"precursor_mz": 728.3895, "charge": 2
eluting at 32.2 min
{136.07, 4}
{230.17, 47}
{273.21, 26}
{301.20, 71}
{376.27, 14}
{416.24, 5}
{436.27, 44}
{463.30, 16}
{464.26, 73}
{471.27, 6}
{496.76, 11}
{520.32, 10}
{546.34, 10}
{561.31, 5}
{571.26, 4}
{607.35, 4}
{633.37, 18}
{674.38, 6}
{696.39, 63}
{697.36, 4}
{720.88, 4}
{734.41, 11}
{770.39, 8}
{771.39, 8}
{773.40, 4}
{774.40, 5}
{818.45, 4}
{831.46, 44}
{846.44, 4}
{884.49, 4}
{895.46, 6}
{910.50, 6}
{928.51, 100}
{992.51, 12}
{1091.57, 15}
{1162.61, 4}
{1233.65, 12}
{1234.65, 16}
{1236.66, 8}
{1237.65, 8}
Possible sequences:
1. (+229.16)-AYPPTSM(+15.99)SK(+229.16)	99%
Modifications: a TMT 6/10/11-plex tag on the N-terminus, oxidation on M7 and a TMT 6/10/11-plex tag on K9; Elemental formula: C59[13C]8H108N12[15N]2O19S; Calculated mass: 1454.7845 Da; From protein: NAD(P)H-hydrate epimerase (Naxe, Q8K4Z3); Protein's organism: Mus musculus; Observed mass: 1454.764 Da; Residues whose order the peaks leave open: P4-T5
Labelled peaks:
mz,ion
928.51,y7-CH4SO+
464.26,b2+
301.20,b1+
696.39,precursor-CH4SO++
230.17,whole tag
831.46,y6-CH4SO+
436.27,a2+
273.21,a1+
633.37,y4-CH4SO+
463.30,y2+
1091.57,y8-CH4SO+
376.27,y1+
992.51,y7+
734.41,y5-CH4SO+
496.76,y7++
546.34,y3-CH4SO+
895.46,y6+
561.31,b3+
818.45,a6+
846.44,b6+
136.07,Y immonium
697.36,y4+

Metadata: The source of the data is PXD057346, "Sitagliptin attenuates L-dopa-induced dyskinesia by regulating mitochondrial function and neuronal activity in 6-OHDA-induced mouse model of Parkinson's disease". The sample under study is from Mus musculus. Conditions of this sample: run type: fraction series; material: striatum; mixed conditions: vehicle + L-dopa and sitagliptin + L-dopa; fraction: fraction 01. Protease used: trypsin. The fragmentation method was HCD, and the measurements were made on Orbitrap Exploris 240.